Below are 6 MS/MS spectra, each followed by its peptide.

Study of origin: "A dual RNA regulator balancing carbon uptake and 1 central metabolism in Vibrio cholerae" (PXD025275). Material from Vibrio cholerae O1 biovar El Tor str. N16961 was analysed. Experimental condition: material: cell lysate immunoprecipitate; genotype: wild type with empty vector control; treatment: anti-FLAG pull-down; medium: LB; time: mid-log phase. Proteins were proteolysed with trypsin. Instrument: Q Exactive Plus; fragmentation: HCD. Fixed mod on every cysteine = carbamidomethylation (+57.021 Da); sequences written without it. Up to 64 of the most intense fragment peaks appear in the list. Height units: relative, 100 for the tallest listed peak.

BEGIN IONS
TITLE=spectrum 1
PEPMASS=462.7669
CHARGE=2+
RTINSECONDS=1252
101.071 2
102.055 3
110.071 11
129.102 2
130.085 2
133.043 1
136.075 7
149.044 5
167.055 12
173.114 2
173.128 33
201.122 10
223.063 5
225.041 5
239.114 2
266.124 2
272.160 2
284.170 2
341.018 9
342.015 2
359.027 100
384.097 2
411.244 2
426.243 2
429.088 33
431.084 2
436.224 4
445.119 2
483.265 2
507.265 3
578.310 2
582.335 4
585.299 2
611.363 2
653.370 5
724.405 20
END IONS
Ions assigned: [(426.243, "y(4)"), (483.265, "y(5)"), (582.335, "y(6)"), (653.370, "y(7)"), (724.405, "y(8)"), (201.122, "b(2)"), (272.160, "b(3)"), (129.102, "y(1)-H2O"), (130.085, "y(1)-NH3"), (173.128, "a(2)"), (266.124, "internal GHA"), (110.071, "imm. H")]
Putative peptide: TVAAVGHAAK - firm
Elemental formula: C40H69N13O12; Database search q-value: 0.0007; Measured neutral mass: 923.519 Da

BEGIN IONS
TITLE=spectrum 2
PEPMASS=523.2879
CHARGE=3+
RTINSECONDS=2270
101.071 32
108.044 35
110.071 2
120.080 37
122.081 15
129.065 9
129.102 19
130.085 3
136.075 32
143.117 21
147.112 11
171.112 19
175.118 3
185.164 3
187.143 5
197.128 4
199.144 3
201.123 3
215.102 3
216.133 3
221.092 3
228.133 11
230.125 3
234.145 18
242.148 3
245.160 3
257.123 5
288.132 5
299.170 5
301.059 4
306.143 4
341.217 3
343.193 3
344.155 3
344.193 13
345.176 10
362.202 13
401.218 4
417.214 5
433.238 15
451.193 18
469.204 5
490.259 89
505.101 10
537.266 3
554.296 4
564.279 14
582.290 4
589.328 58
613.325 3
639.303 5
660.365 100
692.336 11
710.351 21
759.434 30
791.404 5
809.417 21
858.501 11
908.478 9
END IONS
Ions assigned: [(147.112, "y(1)"), (234.145, "y(2)"), (362.202, "y(3)"), (433.238, "y(4)"), (490.259, "y(5)"), (589.328, "y(6)"), (660.365, "y(7)"), (759.434, "y(8)"), (858.501, "y(9)"), (221.092, "b(2)"), (469.204, "b(4)"), (582.290, "b(5)"), (710.351, "b(6)"), (809.417, "b(7)"), (908.478, "b(8)"), (129.102, "y(1)-H2O"), (130.085, "y(1)-NH3"), (216.133, "y(2)-H2O"), (344.193, "y(3)-H2O"), (345.176, "y(3)-NH3"), (451.193, "b(4)-H2O"), (564.279, "b(5)-H2O"), (692.336, "b(6)-H2O"), (791.404, "b(7)-H2O"), (554.296, "a(5)"), (129.065, "internal GA"), (143.117, "internal VA-CO"), (171.112, "internal VA"), (199.144, "internal VV"), (228.133, "internal QV"), (242.148, "internal IQ"), (257.123, "internal GAQ"), (288.132, "internal GFT-H2O"), (299.170, "internal AVGA"), (306.143, "internal GFT"), (341.217, "internal IQV"), (344.155, "internal GAQS"), (101.071, "imm. Q"), (120.080, "imm. F"), (136.075, "imm. Y")]
Putative peptide: YGFTIQVVAVGAQSK - firm
Elemental formula: C72H114N18O21; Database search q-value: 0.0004; Measured neutral mass: 1566.842 Da

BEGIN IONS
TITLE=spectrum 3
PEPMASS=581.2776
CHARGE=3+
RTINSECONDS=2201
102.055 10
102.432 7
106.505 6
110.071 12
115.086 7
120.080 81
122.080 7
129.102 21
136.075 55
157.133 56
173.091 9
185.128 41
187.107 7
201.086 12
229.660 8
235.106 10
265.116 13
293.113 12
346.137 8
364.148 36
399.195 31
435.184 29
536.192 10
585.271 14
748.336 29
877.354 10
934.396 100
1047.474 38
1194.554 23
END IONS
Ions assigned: [(399.195, "y(3)"), (585.271, "y(4)"), (748.336, "y(5)"), (934.396, "y(7)"), (1047.474, "y(8)"), (1194.554, "y(9)"), (185.128, "b(2)"), (129.102, "y(1)-H2O"), (157.133, "a(2)"), (173.091, "internal AE-CO"), (201.086, "internal AE"), (235.106, "internal YA"), (265.116, "internal EY-CO"), (293.113, "internal EY"), (346.137, "internal AEY-H2O"), (364.148, "internal AEY"), (435.184, "internal AEYA"), (102.055, "imm. E"), (110.071, "imm. H"), (120.080, "imm. F"), (136.075, "imm. Y")]
Putative peptide: IAEYAFIGEYWHDK - firm
Elemental formula: C84H112N18O23; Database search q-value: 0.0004; Measured neutral mass: 1740.811 Da

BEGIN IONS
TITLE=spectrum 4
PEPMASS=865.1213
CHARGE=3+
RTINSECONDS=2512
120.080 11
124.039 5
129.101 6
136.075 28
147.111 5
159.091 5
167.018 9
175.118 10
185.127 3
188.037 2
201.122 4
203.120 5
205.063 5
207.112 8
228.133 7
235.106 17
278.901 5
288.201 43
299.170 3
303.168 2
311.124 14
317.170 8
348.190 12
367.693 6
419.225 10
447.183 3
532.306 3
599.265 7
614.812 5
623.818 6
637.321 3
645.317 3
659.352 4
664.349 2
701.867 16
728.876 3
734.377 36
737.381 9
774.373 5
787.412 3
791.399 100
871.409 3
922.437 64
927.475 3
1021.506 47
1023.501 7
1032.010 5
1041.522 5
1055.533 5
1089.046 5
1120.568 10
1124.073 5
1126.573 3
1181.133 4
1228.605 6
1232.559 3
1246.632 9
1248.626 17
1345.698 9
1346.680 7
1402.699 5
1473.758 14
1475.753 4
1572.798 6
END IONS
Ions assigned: [(175.118, "y(1)"), (288.201, "y(2)"), (637.321, "y(5)"), (734.377, "y(6)"), (367.693, "y(6)++"), (791.399, "y(7)"), (922.437, "y(8)"), (1021.506, "y(9)"), (1120.568, "y(10)"), (1248.626, "y(12)"), (235.106, "b(2)"), (348.190, "b(3)"), (419.225, "b(4)"), (532.306, "b(5)"), (1246.632, "b(11)"), (623.818, "b(11)++"), (1345.698, "b(12)"), (701.867, "b(13)++"), (1473.758, "b(14)"), (737.381, "b(14)++"), (774.373, "y(7)-NH3"), (614.812, "b(11)-H2O++"), (664.349, "b(12)-H2O++"), (728.876, "b(14)-NH3++"), (207.112, "a(2)"), (185.127, "internal AL"), (228.133, "internal LN"), (299.170, "internal ALN"), (447.183, "internal PYAD"), (136.075, "imm. Y")]
Putative peptide: YALALNLERDSVGAVVMGPYADLR - firm
Elemental formula: C115H185N31O35S; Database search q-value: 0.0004; Measured neutral mass: 2592.342 Da

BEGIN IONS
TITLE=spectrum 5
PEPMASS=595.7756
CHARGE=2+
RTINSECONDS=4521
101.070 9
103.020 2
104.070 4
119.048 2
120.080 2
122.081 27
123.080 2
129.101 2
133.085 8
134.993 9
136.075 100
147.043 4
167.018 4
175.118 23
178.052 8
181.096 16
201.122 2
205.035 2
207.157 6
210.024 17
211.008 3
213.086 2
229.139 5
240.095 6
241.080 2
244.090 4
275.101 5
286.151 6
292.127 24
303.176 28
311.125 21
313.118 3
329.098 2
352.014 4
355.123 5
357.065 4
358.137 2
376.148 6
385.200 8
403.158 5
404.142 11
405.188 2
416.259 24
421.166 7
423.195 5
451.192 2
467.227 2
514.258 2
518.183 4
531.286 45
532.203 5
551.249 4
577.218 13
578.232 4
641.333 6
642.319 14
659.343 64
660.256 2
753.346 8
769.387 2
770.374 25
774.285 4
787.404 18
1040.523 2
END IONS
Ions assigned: [(175.118, "y(1)"), (303.176, "y(2)"), (416.259, "y(3)"), (531.286, "y(4)"), (659.343, "y(5)"), (787.404, "y(6)"), (241.080, "b(2)"), (404.142, "b(3)"), (532.203, "b(4)"), (660.256, "b(5)"), (286.151, "y(2)-NH3"), (514.258, "y(4)-NH3"), (641.333, "y(5)-H2O"), (642.319, "y(5)-NH3"), (769.387, "y(6)-H2O"), (770.374, "y(6)-NH3"), (385.200, "y(6)-H2O++"), (467.227, "y(7)-NH3++"), (213.086, "a(2)"), (376.148, "a(3)"), (244.090, "internal QD"), (292.127, "internal YQ"), (403.158, "internal EYQ-H2O"), (421.166, "internal EYQ"), (101.070, "imm. Q"), (136.075, "imm. Y")]
Putative peptide: [Gln->pyro-Glu]-QEYQQDIQR - firm
Elemental formula: C50H75N15O19; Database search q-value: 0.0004; Measured neutral mass: 1189.537 Da

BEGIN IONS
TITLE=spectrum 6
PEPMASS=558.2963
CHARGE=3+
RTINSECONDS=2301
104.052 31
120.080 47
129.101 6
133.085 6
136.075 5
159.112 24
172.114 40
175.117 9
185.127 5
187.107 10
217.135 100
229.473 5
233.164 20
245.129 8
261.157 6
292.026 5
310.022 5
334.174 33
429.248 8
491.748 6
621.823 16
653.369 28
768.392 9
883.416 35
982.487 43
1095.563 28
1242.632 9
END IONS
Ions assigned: [(175.117, "y(1)"), (653.369, "y(5)"), (768.392, "y(6)"), (883.416, "y(7)"), (982.487, "y(8)"), (491.748, "y(8)++"), (1095.563, "y(9)"), (1242.632, "y(10)"), (621.823, "y(10)++"), (245.129, "b(2)"), (217.135, "a(2)"), (159.112, "internal SV-CO"), (187.107, "internal SV"), (233.164, "internal FL-CO"), (261.157, "internal FL"), (334.174, "internal SVF"), (104.052, "imm. M"), (120.080, "imm. F")]
Putative peptide: MISVFLVDDHELVR - firm
Elemental formula: C75H121N19O22S; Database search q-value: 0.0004; Measured neutral mass: 1671.867 Da